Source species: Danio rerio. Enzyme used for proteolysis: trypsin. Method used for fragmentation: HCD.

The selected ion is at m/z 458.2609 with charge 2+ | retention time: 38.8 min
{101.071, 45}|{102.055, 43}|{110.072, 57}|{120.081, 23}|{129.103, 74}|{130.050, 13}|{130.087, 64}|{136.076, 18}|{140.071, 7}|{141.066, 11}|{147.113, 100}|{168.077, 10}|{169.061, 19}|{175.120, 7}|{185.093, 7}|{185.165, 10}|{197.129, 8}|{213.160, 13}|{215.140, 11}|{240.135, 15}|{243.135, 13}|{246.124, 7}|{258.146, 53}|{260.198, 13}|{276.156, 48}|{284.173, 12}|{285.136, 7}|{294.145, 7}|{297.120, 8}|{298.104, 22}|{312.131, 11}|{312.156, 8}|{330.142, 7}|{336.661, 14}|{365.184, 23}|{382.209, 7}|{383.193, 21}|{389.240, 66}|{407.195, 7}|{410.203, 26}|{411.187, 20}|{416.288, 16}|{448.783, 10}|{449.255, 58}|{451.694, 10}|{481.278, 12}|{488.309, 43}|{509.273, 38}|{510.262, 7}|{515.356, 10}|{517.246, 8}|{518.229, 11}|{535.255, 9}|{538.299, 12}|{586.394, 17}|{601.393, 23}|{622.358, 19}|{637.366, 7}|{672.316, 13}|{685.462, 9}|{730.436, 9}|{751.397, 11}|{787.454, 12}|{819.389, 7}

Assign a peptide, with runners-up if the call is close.
  QGELVLEK (confidence 0.99)

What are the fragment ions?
[(147.113, "y1"), (276.156, "y2"), (389.240, "y3"), (488.309, "y4"), (601.393, "y5"), (730.436, "y6"), (787.454, "y7"), (129.103, "y1-H2O"), (130.087, "y1-NH3"), (258.146, "y2-H2O"), (168.077, "b2-H2O"), (169.061, "b2-NH3"), (297.120, "b3-H2O"), (298.104, "b3-NH3"), (410.203, "b4-H2O"), (411.187, "b4-NH3"), (509.273, "b5-H2O"), (510.262, "b5-NH3"), (622.358, "b6-H2O"), (751.397, "b7-H2O"), (101.071, "a1"), (449.255, "precursor-H2O++"), (185.165, "internal LV-CO"), (213.160, "internal LV"), (215.140, "internal EL-CO"), (243.135, "internal EL"), (102.055, "immonium E")]

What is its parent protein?
AFG3-like AAA ATPase 2 (afg3l2, A9JRG9), residues 675 to 682.

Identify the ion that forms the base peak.
At m/z 147.113 the ion is y1, which denotes the last residue (K), charge 1+.

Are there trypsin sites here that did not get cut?
Count: 0.